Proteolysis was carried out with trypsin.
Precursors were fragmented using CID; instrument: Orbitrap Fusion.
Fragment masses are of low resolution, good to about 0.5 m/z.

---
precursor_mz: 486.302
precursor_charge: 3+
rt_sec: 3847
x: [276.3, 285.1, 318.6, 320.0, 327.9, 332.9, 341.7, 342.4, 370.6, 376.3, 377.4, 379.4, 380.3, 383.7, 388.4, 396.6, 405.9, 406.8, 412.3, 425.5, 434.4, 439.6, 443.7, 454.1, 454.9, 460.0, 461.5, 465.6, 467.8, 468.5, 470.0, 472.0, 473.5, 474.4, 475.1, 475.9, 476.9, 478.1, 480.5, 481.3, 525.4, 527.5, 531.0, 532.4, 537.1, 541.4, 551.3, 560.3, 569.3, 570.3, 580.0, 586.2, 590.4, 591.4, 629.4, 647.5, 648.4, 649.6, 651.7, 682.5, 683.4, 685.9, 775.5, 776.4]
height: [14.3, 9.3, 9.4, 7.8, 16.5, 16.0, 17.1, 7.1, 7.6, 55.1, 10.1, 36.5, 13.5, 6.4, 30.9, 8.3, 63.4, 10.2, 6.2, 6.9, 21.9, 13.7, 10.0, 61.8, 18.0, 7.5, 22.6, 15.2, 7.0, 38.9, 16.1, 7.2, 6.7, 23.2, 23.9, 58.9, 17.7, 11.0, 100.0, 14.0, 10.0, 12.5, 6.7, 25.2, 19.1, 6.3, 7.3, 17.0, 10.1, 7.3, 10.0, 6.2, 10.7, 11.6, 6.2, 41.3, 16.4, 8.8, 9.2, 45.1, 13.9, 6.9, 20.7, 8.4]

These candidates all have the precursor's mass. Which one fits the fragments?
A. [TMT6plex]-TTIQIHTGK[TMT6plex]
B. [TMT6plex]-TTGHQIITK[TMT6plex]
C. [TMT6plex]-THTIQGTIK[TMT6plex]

(C)
Matched ions (b and y): 2 for A, 6 for B and 13 for C.

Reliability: high, 99%
Fragment assignments:
m/z 376.3: y1
m/z 590.4: y3
m/z 647.5: y4
m/z 775.5: y5
m/z 388.4: y5²⁺
m/z 569.3: b3
m/z 682.5: b4
m/z 341.7: b4²⁺
m/z 405.9: b5²⁺
m/z 434.4: b6²⁺
m/z 475.9: b7-H2O²⁺
m/z 480.5: parent-H2O³⁺
m/z 377.4: y1 M+1
m/z 648.4: y4 M+1
m/z 683.4: b4 M+1
m/z 776.4: y5 M+1